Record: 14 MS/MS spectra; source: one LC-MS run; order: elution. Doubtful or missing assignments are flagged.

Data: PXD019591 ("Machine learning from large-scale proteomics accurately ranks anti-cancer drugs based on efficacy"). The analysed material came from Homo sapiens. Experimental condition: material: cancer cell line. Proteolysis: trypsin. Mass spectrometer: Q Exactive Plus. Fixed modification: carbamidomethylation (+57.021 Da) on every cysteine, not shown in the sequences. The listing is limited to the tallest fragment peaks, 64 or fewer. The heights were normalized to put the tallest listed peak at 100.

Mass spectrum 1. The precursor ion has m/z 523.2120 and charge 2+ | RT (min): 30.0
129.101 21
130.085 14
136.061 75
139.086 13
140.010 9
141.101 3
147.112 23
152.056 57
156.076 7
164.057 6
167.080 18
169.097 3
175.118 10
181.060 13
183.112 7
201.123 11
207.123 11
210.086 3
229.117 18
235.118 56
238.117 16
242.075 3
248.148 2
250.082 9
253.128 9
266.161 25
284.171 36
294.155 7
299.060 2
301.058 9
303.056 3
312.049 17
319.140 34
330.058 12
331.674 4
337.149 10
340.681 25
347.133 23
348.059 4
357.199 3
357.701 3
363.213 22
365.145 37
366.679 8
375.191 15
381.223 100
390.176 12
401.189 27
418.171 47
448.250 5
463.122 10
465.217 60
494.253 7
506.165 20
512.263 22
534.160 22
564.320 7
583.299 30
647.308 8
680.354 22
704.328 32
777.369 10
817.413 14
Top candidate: (pyro)-QSS(ph)PAMPHK
How sure: high
Other contenders: (pyro)-QS(ph)SPAMPHK - very low
Modifications: cyclisation to pyroglutamate on the N-terminus and phosphorylation on S3 | Elemental formula: C41H65N12O16PS | Mass error: -0.5 ppm | Backbone bonds with an ion: 6 of 8
Peaks accounted for (top candidate):
m/z 129.101: y(1)-H2O+
m/z 130.085: y(1)-NH3+
m/z 147.112: y(1)+
m/z 181.060: b(2)-H2O+
m/z 266.161: y(2)-H2O+
m/z 284.171: y(2)+
m/z 340.681: y(6)++
m/z 348.059: b(3)-H2O+
m/z 363.213: y(3)-H2O+
m/z 365.145: b(4)-H3PO4+
m/z 375.191: y(7)-H3PO4++
m/z 381.223: y(3)+
m/z 463.122: b(4)+
m/z 494.253: y(4)-H2O+
m/z 506.165: a(5)+
m/z 512.263: y(4)+
m/z 534.160: b(5)+
m/z 583.299: y(5)+
m/z 680.354: y(6)+

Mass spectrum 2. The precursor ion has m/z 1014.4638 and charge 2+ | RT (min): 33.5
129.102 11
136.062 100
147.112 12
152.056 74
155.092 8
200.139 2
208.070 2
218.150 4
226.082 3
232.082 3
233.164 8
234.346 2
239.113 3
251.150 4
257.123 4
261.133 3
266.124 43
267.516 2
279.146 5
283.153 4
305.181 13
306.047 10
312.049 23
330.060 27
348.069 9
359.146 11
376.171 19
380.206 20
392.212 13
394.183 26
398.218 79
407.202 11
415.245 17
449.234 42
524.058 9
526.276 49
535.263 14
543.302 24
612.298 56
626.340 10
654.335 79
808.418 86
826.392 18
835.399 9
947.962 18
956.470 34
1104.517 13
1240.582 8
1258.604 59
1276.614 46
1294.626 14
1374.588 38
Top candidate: FIHQQPQSSS(ph)PVYGSSAK
How sure: low
Other contenders: FIHQQPQS(ph)SSPVYGSSAK - very low; FIHQQPQSS(ph)SPVYGSSAK - very low
Peaks accounted for (top candidate):
m/z 129.102: y(1)-H2O+
m/z 147.112: y(1)+
m/z 200.139: y(2)-H2O+
m/z 218.150: y(2)+
m/z 233.164: a(2)+
m/z 251.150: internal IH
m/z 257.123: internal QQ
m/z 266.124: internal HQ
m/z 305.181: y(3)+
m/z 380.206: b(3)-H2O+
m/z 392.212: y(4)+
m/z 394.183: internal HQQ
m/z 398.218: b(3)+
m/z 449.234: y(5)+
m/z 526.276: b(4)+
m/z 612.298: y(6)+
m/z 626.340: a(5)+
m/z 654.335: b(5)+
m/z 808.418: y(8)+
m/z 835.399: y(16)-H3PO4++
m/z 1276.614: y(13)-H3PO4+
m/z 1374.588: y(13)+

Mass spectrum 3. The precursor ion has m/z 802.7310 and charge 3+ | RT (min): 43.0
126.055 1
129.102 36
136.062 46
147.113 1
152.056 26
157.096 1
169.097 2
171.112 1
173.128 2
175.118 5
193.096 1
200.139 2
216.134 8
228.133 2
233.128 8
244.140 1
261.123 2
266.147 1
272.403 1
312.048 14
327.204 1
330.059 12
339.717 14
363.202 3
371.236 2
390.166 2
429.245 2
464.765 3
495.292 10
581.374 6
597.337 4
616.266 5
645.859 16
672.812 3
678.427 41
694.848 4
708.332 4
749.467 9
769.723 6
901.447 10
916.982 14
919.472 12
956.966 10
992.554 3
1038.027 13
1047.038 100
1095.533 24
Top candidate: SKPYEGSQRNST(ph)ELAPPLPVR
How sure: low
Other contenders: SKPYEGSQRNS(ph)TELAPPLPVR - very low; SKPYEGS(ph)QRNSTELAPPLPVR - very low
Peaks accounted for (top candidate):
m/z 157.096: b(3)++
m/z 169.097: internal AP
m/z 175.118: y(1)+
m/z 216.134: b(2)+
m/z 233.128: internal PY-CO
m/z 261.123: internal PY
m/z 266.147: internal APP
m/z 339.717: y(6)++
m/z 371.236: y(3)+
m/z 390.166: internal PYE
m/z 581.374: y(5)+
m/z 678.427: y(6)+
m/z 749.467: y(7)+
m/z 901.447: y(16)++
m/z 916.982: y(17)-H3PO4++
m/z 956.966: y(17)-H2O++
m/z 1047.038: y(19)-H3PO4++

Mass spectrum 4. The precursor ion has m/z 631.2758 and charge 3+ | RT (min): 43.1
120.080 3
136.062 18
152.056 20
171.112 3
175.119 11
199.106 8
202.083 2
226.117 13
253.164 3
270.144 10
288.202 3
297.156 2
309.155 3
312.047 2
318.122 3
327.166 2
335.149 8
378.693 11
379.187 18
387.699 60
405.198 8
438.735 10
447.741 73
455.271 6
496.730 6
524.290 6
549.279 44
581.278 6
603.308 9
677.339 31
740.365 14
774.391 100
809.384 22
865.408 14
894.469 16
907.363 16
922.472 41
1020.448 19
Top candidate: LRGQS(ph)TDS(ph)LPQTICR
How sure: moderate
Other contenders: LRGQST(ph)DS(ph)LPQTICR - very low
Peaks accounted for (top candidate):
m/z 175.119: y(1)+
m/z 226.117: internal PQ
m/z 253.164: b(2)-NH3+
m/z 309.155: internal PQT-H2O
m/z 318.122: y(2)-NH3+
m/z 327.166: internal PQT
m/z 335.149: y(2)+
m/z 378.693: y(6)-H2O++
m/z 379.187: y(6)-NH3++
m/z 387.699: y(6)++
m/z 455.271: b(4)+
m/z 524.290: b(5)-H3PO4+
m/z 549.279: y(4)+
m/z 677.339: y(5)+
m/z 740.365: b(7)-H3PO4+
m/z 774.391: y(6)+
m/z 907.363: b(8)-H3PO4+
m/z 1020.448: b(9)-H3PO4+

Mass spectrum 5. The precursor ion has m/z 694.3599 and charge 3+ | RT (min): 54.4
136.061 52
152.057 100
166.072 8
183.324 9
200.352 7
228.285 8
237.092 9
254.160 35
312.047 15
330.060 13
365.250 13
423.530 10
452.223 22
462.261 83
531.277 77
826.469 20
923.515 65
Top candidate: RPES(ph)PPSILTPPVVPTADK
How sure: moderate
Other contenders: RPESPPS(ph)ILTPPVVPTADK - very low
Peaks accounted for (top candidate):
m/z 254.160: b(2)+
m/z 452.223: b(4)-H3PO4+
m/z 462.261: y(9)++
m/z 531.277: y(5)+
m/z 826.469: y(8)+
m/z 923.515: y(9)+

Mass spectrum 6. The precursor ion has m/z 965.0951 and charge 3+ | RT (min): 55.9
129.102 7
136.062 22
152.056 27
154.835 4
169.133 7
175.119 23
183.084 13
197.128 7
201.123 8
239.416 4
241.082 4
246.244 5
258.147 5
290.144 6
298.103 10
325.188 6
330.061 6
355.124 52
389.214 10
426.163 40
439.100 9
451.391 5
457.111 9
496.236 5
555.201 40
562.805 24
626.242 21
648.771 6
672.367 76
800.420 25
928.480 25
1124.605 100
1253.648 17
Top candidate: (ac)-S(ph)ADGAEADGSTQVTVEEPVQQPSVVDR
How sure: very high
Modifications: acetylation on the N-terminus and phosphorylation on S1 | Elemental formula: C115H186N33O52P | Mass error: -0.9 ppm | Backbone bonds with an ion: 8 of 26 | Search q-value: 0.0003
Peaks accounted for:
m/z 169.133: internal PV-CO
m/z 175.119: y(1)+
m/z 197.128: internal PV
m/z 201.123: internal VT
m/z 290.144: y(2)+
m/z 298.103: b(3)-H3PO4+
m/z 325.188: internal PVQ
m/z 355.124: b(4)-H3PO4+
m/z 389.214: y(3)+
m/z 426.163: b(5)-H3PO4+
m/z 555.201: b(6)-H3PO4+
m/z 562.805: y(10)++
m/z 626.242: b(7)-H3PO4+
m/z 672.367: y(6)+
m/z 800.420: y(7)+
m/z 928.480: y(8)+
m/z 1124.605: y(10)+
m/z 1253.648: y(11)+

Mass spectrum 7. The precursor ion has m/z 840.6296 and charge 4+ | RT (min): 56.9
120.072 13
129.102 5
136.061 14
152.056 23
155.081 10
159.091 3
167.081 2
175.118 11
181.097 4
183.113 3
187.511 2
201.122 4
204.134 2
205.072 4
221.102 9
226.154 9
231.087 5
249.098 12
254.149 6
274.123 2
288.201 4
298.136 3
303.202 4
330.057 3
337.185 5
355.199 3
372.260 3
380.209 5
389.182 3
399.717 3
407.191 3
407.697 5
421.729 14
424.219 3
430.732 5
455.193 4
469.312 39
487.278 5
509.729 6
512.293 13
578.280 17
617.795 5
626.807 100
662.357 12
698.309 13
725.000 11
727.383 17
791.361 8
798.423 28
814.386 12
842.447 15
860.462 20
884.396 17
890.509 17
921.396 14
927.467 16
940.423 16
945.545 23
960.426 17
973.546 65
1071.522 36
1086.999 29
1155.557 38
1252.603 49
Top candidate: T(ph)PPRDLPTIPGVTS(ph)PSSDEPPMEASQSHLR
How sure: moderate
Other contenders: T(ph)PPRDLPTIPGVT(ph)SPSSDEPPMEASQSHLR - very low
Peaks accounted for (top candidate):
m/z 155.081: internal PG
m/z 175.118: y(1)+
m/z 181.097: b(2)-H3PO4+
m/z 183.113: internal VT-H2O
m/z 201.122: internal VT
m/z 254.149: internal PGV
m/z 288.201: y(2)+
m/z 355.199: internal PGVT
m/z 380.209: b(7)-H3PO4++
m/z 399.717: y(7)++
m/z 430.732: b(8)-H3PO4++
m/z 455.193: internal EPPM
m/z 487.278: b(9)-H3PO4++
m/z 512.293: y(4)+
m/z 578.280: y(10)++
m/z 626.807: y(11)++
m/z 662.357: b(6)-H3PO4+
m/z 727.383: y(6)+
m/z 798.423: y(7)+
m/z 860.462: b(8)-H3PO4+
m/z 884.396: y(16)++
m/z 927.467: y(8)+
m/z 940.423: b(8)-H2O+
m/z 973.546: b(9)-H3PO4+
m/z 1071.522: b(9)+
m/z 1155.557: y(10)+
m/z 1252.603: y(11)+

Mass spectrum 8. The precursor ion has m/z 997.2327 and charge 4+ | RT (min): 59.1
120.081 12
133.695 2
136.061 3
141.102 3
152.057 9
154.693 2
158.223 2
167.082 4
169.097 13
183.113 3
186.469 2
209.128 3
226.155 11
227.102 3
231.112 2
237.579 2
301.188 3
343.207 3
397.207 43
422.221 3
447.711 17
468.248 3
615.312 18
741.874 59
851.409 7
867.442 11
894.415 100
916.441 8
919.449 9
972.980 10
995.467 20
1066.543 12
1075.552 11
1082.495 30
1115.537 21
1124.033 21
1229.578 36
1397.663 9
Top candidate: KPHTSLTTAAS(ph)PVSTSAGGIMTAPAIDIFSTPSSSNSTSK
How sure: very low
Other contenders: KPHTSLTTAASPVSTS(ph)AGGIMTAPAIDIFSTPSSSNSTSK - very low; KPHTSLTTAASPVS(ph)TSAGGIMTAPAIDIFSTPSSSNSTSK - very low
Peaks accounted for (top candidate):
m/z 120.081: Imm-F
m/z 141.102: internal AP-CO
m/z 169.097: internal AP
m/z 209.128: b(2)-NH3+
m/z 226.155: b(2)+
m/z 397.207: internal PAID
m/z 422.221: y(4)+
m/z 447.711: y(9)++
m/z 867.442: b(19)-H3PO4++
m/z 894.415: y(9)+
m/z 916.441: b(19)++
m/z 972.980: b(20)++
m/z 995.467: y(10)+
m/z 1075.552: b(23)-H3PO4++
m/z 1082.495: y(11)+
m/z 1115.537: b(23)-H2O++
m/z 1229.578: y(12)+
m/z 1397.663: y(29)-NH3++

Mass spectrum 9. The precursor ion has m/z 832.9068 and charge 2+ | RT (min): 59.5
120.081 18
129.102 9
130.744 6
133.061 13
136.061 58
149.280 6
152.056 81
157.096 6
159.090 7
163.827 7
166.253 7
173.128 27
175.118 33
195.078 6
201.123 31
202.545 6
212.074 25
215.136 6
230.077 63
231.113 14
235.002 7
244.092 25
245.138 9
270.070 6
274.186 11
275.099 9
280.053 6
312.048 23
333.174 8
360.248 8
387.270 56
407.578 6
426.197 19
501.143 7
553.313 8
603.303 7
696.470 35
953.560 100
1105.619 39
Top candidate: SLDQTS(ph)PCPLVLVR
How sure: moderate
Other contenders: SLDQT(ph)SPCPLVLVR - very low
Peaks accounted for (top candidate):
m/z 173.128: a(2)+
m/z 175.118: y(1)+
m/z 201.123: b(2)+
m/z 274.186: y(2)+
m/z 387.270: y(3)+
m/z 426.197: b(4)-H2O+
m/z 696.470: y(6)+
m/z 953.560: y(8)+

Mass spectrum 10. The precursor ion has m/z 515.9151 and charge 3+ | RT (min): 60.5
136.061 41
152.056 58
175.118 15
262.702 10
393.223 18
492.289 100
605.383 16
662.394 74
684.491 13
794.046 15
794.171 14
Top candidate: ASDTS(ph)LTQGIVAFR
How sure: very low
Other contenders: AS(ph)DTSLTQGIVAFR - very low; ASDTSLT(ph)QGIVAFR - very low; ASDT(ph)SLTQGIVAFR - very low
Peaks accounted for (top candidate):
m/z 175.118: y(1)+
m/z 393.223: y(3)+
m/z 492.289: y(4)+
m/z 662.394: y(6)+

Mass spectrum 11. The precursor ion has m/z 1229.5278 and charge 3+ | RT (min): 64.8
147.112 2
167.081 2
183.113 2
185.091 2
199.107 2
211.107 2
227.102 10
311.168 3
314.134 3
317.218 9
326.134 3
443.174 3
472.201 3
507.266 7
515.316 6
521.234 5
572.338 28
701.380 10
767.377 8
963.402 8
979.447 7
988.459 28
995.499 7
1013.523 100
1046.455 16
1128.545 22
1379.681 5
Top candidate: EVDPS(ph)TGELQSLQMPESEGPS(ph)SLDPSQEGPTGLK
How sure: very low
Other contenders: EVDPS(ph)TGELQSLQMPESEGPSS(ph)LDPSQEGPTGLK - very low; EVDPS(ph)TGELQSLQMPES(ph)EGPSSLDPSQEGPTGLK - very low; EVDPSTGELQS(ph)LQMPESEGPS(ph)SLDPSQEGPTGLK - very low
Peaks accounted for (top candidate):
m/z 147.112: y(1)+
m/z 167.081: internal PS-H2O
m/z 185.091: internal PS
m/z 199.107: internal PT
m/z 211.107: b(2)-H2O+
m/z 227.102: internal PE
m/z 314.134: internal PES
m/z 317.218: y(3)+
m/z 326.134: b(3)-H2O+
m/z 443.174: internal PESE
m/z 507.266: y(10)++
m/z 515.316: y(5)+
m/z 572.338: y(6)+
m/z 701.380: y(7)+
m/z 1013.523: y(10)+
m/z 1046.455: y(20)++
m/z 1128.545: y(11)+

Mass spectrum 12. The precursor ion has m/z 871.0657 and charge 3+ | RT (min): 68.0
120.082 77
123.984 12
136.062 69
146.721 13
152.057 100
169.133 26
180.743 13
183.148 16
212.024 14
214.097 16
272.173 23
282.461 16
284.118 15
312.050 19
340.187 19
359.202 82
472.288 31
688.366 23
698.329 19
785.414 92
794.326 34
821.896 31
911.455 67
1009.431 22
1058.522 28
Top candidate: EGDPVSLSTPLETEFGS(ph)PSELSPR
How sure: high
Modifications: phosphorylation on S17 | Elemental formula: C109H172N27O45P | Mass error: +0.6 ppm | Backbone bonds with an ion: 7 of 23 | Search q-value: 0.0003
Peaks accounted for:
m/z 120.082: Imm-F
m/z 272.173: y(2)+
m/z 340.187: internal PLE
m/z 359.202: y(3)+
m/z 472.288: y(4)+
m/z 688.366: y(6)+
m/z 698.329: b(7)+
m/z 785.414: y(7)+
m/z 911.455: y(9)-H3PO4+
m/z 1009.431: y(9)+
m/z 1058.522: y(10)-H3PO4+

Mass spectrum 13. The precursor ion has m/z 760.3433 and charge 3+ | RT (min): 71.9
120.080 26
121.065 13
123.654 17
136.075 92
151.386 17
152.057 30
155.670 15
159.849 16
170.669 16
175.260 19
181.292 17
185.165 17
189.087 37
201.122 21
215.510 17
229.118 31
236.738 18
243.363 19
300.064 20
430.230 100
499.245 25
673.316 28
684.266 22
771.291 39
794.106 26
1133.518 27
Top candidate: SESGGLGVSMVEYVLSSS(ph)PADK
How sure: low
Peaks accounted for:
m/z 136.075: Imm-Y
m/z 189.087: a(2)+
m/z 201.122: internal LS
m/z 229.118: internal VE
m/z 430.230: y(4)+
m/z 499.245: y(5)-H3PO4+
m/z 673.316: y(7)-H3PO4+
m/z 684.266: y(6)+
m/z 771.291: y(7)+
m/z 1133.518: b(12)+

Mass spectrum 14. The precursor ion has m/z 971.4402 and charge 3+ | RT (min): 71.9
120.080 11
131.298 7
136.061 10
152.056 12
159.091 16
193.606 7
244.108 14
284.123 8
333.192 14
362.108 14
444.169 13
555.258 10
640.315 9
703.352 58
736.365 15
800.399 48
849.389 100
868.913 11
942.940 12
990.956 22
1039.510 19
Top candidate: GWMSILDEPGEPPS(ph)PSLTTTSTSQWK
How sure: moderate
Other contenders: GWMSILDEPGEPPSPS(ph)LTTTSTSQWK - very low
Peaks accounted for (top candidate):
m/z 159.091: Imm-W
m/z 244.108: b(2)+
m/z 284.123: internal EPG
m/z 333.192: y(2)+
m/z 444.169: b(4)-H2O+
m/z 703.352: y(13)-H3PO4++
m/z 736.365: y(6)+
m/z 800.399: y(15)-H3PO4++
m/z 849.389: y(15)++
m/z 990.956: y(18)++
m/z 1039.510: y(9)+